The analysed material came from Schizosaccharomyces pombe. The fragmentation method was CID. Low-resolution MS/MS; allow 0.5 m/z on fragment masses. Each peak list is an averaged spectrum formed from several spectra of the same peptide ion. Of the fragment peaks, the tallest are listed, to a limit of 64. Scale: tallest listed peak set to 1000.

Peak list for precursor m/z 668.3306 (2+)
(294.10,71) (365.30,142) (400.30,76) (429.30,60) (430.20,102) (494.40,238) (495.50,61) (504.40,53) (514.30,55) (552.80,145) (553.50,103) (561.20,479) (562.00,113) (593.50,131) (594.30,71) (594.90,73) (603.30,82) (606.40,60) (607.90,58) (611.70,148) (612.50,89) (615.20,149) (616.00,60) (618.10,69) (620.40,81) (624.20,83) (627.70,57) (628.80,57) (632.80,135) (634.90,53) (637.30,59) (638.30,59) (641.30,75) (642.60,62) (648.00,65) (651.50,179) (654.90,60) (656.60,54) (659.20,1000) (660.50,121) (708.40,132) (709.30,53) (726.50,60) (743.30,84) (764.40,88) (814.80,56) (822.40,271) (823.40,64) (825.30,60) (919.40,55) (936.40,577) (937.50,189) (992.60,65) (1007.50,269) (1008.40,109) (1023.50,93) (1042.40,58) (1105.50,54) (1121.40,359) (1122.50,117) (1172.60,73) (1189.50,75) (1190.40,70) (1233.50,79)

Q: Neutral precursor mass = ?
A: Applying (m/z − 1.00728) × 2 yields 1334.647 Da.

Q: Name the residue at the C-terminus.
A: Lysine (K).

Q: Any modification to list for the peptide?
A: No modifications to list.

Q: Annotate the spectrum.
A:
m/z 294.10: y2 +FK
m/z 365.30: y3 +A
m/z 494.40: y4 +E
m/z 593.50: y5 +V
m/z 708.40: y6 +D
m/z 822.40: y7 +N
m/z 936.40: y8 +N
m/z 1007.50: y9 +A
m/z 504.40: y9++
m/z 1121.40: y10 +N
m/z 561.20: y10++
m/z 400.30: b4
m/z 514.30: b5 +N
m/z 743.30: b7 +ND
m/z 1042.40: b10 +VEA
m/z 1189.50: b11 +F
m/z 919.40: y8-NH3
m/z 825.30: b8-NH3
m/z 1172.60: b11-NH3
m/z 659.20: parent-H2O++
m/z 495.50: y4 M+1
m/z 709.30: y6 M+1
m/z 823.40: y7 M+1
m/z 937.50: y8 M+1
m/z 1008.40: y9 M+1
m/z 1122.50: y10 M+1
m/z 1190.40: b11 M+1

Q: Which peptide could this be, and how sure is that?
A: LTNANNDVEAFK [99%]

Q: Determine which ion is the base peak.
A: The peak at m/z 659.20 is assigned to parent-H2O++, which represents the whole peptide after loss of water.

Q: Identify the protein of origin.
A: Nucleoporin alm1 (alm1, Q9UTK5), residues 698 to 709.

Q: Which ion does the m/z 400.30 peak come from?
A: The peak at m/z 400.30 is b4: the first 4 residues (LTNA), charge 1+.